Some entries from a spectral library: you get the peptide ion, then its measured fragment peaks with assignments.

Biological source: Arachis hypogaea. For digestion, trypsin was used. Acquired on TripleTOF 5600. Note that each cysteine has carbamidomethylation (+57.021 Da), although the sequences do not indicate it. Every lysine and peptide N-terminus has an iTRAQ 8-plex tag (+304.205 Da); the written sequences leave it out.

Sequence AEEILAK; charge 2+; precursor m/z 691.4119
<pre>
136.075  6
138.047  4
141.102  4
143.098  6
145.106  8
147.111  6
160.091  4
161.112  5
162.101  4
163.097  7
163.109  10
172.105  3
175.120  5
201.183  32
203.182  4
205.190  4
219.194  25
221.193  6
223.201  5
233.129  4
246.150  5
255.089  8
257.100  4
259.092  8
288.204  7
305.202  7
322.239  3
323.216  8
376.251  14 b1
406.253  5
418.293  3
451.310  10 y1
477.282  4
505.289  8 b2
522.359  8 y2
530.253  3
606.328  6
630.282  3
632.339  3
634.325  15 b3
634.352  7
635.440  8 y3
746.471  7
747.389  4
747.420  9 b4
748.514  6 y4
835.490  3
836.376  4
860.480  5
860.529  6 y5-NH3
861.506  3
877.536  3
931.516  4
931.563  5
933.554  3
1032.501  4
1077.613  11
1077.634  10
1077.668  10
1160.673  3
1163.659  8
1163.721  3
1237.727  5
1381.831  100
</pre>
Assignment confidence: highly likely

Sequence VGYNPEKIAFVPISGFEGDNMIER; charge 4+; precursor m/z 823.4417
<pre>
136.077  41 imm. Y
143.100  23
145.105  23
163.109  21
175.118  53 y1
183.151  56
201.184  54
211.146  21
213.087  21
219.196  59
255.091  26
259.096  64
304.165  28 y2
305.210  34 intact tag
355.198  23 PISG internal
399.130  20
404.276  49 b1
404.289  53
451.325  57
461.294  24 b2
461.314  23
532.336  23
546.363  21
548.297  21
619.342  22
624.362  29 b3
631.308  21 PISGFE internal
662.333  70 y5
694.401  25
710.411  20 a4
738.402  61 b4
739.351  21
739.422  28
777.345  28 y6
834.371  97 y7
834.406  39
843.509  22
864.510  63 b10++
864.996  34
914.039  53 b11++
932.531  20
950.487  31
951.518  27
963.393  30
963.430  64 y8
1004.545  31
1077.729  24
1167.527  39 y10
1239.564  25
1245.674  22
1254.529  61
1254.552  53 y11
1254.583  48
1367.605  31 y12
1396.810  65 b7
1464.660  43 y13
1464.731  41
1509.869  42 b8
1579.859  21
1580.929  79 b9
1644.960  23
1645.889  25
1687.882  22
1827.028  100 b11
</pre>
Assignment confidence: almost certain

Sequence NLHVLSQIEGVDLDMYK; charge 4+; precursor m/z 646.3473
<pre>
110.072  40 imm. H
129.102  16
136.076  74 imm. Y
141.095  20
145.108  16
163.109  28
175.118  31
201.125  36 LS internal
201.184  62
203.184  19
205.188  16
219.190  20
221.196  25
223.201  17
229.121  23
259.095  20
288.204  26
305.207  13
323.223  21
335.202  40 b3++
376.255  13
404.286  13
406.261  13
418.301  16
419.252  100 b1
451.312  88 y1
451.336  13
475.779  13
503.323  14
505.338  14
532.323  38
532.339  51 b2
532.360  15
556.333  12
564.395  15
603.342  27
614.374  39 y2
614.404  22
616.349  15
626.859  13
641.399  31 a3
660.412  13
669.386  45 b3
669.422  23
670.418  12
745.419  12 y3
768.453  27
768.464  40 b4
768.477  34
805.442  13 b12++
845.514  12
860.437  16 y4
881.534  27
881.557  14 b5
919.489  11 b14++
950.588  19 b6-H2O
968.583  36 b6
985.616  15
1003.508  14
1078.624  31 b7-H2O
1096.659  38 b7
1139.648  35
1224.723  12
1395.802  17 b10
</pre>
Assignment confidence: almost certain

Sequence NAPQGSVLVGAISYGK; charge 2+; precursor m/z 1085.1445
<pre>
141.096  8
143.102  5
145.106  8
163.105  6
201.186  17
203.191  5
205.195  6
219.198  18
305.208  7
401.184  4
418.260  6
419.245  20
419.268  32
420.260  6
451.221  4
451.312  15 y1
462.301  16 a2
490.281  40
490.307  17
508.337  9 y2
533.328  7
540.245  7
548.245  5
548.380  4
581.325  4
589.326  6
597.275  4
671.406  16 y3
693.407  4
715.405  11 b4
758.439  25 y4
772.432  9 b5
803.443  13
833.422  4
842.429  4 b6-NH3
850.436  5
859.457  9 b6
871.507  5 y5
879.487  5
879.544  5
905.499  11
958.529  23 b7
999.559  17
999.593  20 y7
1040.578  9
1071.605  34 b8
1076.132  9 precursor-H2O++
1098.639  12 y8
1170.625  5
1170.675  13 b9
1170.722  12
1171.655  6
1212.739  7
1227.689  9 b10
1298.701  7
1375.702  6
1411.815  21 b12
1412.718  4
1454.819  7
1455.849  4
1463.823  5
1481.832  6 b13-NH3
1679.974  4 y14
2168.132  100
</pre>
Assignment confidence: almost certain